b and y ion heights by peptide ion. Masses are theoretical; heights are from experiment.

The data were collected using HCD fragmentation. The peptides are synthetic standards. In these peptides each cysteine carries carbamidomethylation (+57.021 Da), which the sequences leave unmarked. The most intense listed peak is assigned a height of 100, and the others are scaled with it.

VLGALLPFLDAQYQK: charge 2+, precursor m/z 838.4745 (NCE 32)
147.113[3] y1
213.160[12] b2
270.181[20] b3
275.171[3] y2
341.218[35] b4
438.235[9] y3
454.302[36] b5
555.285[6] y9^2
566.293[7] y4
567.386[8] b6
611.827[2] y10^2
637.330[15] y5
752.357[8] y6
865.441[6] y7
1012.510[5] y8
1109.563[100] y9
1222.647[16] y10
1335.731[6] y11
1463.789[4] y13

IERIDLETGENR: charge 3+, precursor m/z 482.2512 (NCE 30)
175.119[8] y1
243.134[6] b2
288.640[10] y5^2
289.162[27] y2
314.177[23] b5^2
370.719[2] b6^2
399.235[6] b3
418.204[14] y3
435.240[3] b7^2
475.226[73] y4
485.764[2] b8^2
512.319[4] b4
576.274[98] y5
601.810[10] y10^2
627.346[100] b5
666.331[31] y11^2
705.316[17] y6
740.430[52] b6
818.400[4] y7
869.473[35] b7

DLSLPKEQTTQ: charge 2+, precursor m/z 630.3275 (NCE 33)
147.076[82] y1
229.118[71] b2
248.124[40] y2
316.150[73] b3
349.172[5] y3
416.214[13] y7^2
429.234[4] b4
456.245[2] b8^2
472.756[2] y8^2
477.230[4] y4
606.273[2] y5
734.368[6] y6
783.425[4] b7
831.421[100] y7
911.483[5] b8
944.505[7] y8
1012.531[4] b9
1031.537[12] y9
1113.579[1] b10

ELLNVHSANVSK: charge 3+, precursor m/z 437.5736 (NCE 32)
147.113[73] y1
234.145[63] y2
243.134[12] b2
333.213[9] y3
371.696[100] y7^2
421.230[27] y8^2
447.256[12] y4
478.251[61] y9^2
518.293[28] y5
534.793[45] y10^2
591.336[4] y11^2
605.325[80] y6
742.384[60] y7
841.453[8] y8
955.496[2] y9

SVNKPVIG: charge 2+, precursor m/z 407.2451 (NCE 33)
187.108[49] b2
189.123[41] y2
263.653[2] b5^2
288.192[4] y3
301.151[13] b3
313.187[1] b6^2
385.245[100] y4
429.246[16] b4
513.340[15] y5
526.298[19] b5
625.367[67] b6
627.382[34] y6
738.451[1] b7